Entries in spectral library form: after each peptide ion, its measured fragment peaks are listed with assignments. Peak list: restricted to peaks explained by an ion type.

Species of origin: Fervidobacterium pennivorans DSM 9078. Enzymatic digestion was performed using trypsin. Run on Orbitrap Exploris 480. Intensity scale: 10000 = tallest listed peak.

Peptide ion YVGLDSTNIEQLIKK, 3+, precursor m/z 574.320
mass=129.10;height=1949 [y1-H2O]
mass=130.09;height=472 [y1-NH3]
mass=136.08;height=10000 [Imm-Y]
mass=147.11;height=1088 [y1]
mass=235.14;height=6856 [a2]
mass=245.13;height=1123 [b2-H2O]
mass=263.14;height=1001 [b2]
mass=275.21;height=1305 [y2]
mass=286.14;height=678 [internal-GLD]
mass=388.29;height=523 [y3]
mass=587.34;height=574 [y10^2+]
mass=644.86;height=531 [y11^2+]
mass=729.91;height=974 [y13^2+]
mass=758.48;height=1553 [y6]
mass=871.56;height=616 [y7]
mass=985.61;height=990 [y8]
mass=1086.64;height=619 [y9]
mass=1173.69;height=477 [y10]
mass=1288.72;height=774 [y11]
Probability: 0.99